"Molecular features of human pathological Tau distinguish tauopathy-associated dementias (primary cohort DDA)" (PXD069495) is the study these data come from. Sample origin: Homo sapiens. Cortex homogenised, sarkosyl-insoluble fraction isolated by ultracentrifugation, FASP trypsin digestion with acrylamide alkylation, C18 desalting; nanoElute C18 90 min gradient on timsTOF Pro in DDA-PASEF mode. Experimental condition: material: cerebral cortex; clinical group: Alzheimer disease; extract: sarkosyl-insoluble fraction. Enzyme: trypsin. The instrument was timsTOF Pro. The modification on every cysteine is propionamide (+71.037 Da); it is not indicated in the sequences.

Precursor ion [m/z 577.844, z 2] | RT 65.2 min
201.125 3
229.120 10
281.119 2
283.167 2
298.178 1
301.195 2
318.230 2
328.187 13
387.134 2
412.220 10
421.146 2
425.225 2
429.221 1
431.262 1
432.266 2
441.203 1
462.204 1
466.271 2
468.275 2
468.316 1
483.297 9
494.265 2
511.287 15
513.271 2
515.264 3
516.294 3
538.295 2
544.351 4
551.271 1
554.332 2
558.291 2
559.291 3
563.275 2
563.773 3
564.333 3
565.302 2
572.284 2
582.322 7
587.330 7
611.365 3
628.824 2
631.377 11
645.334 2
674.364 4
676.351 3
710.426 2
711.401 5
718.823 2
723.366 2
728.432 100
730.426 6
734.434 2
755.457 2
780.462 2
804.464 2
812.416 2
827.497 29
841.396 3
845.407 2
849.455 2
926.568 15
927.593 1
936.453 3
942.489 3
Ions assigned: 431.262 (y(4)), 544.351 (y(5) +L), 631.377 (y(6) +S), 728.432 (y(7) +P), 827.497 (y(8) +V), 926.568 (y(9) +V), 229.120 (b(2) +DI), 328.187 (b(3) +V), 710.426 (y(7)-H2O), 711.401 (y(7)-NH3), 201.125 (a(2)), 298.178 (int(PSL)), 412.220 (int(PSLN)), 511.287 (int(PSLNV)), 582.322 (int(PSLNVA))
Proposed peptide: DIVVPSLNVAK, near certain
Modified residues: none
Intensity explained: 66%
Bonds covered: 6 of 10
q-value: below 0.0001
Source protein: Exocyst complex component 3 (EXOC3, O60645)
Location: 732-742
Organism: Homo sapiens
Observed mass: 1153.673 Da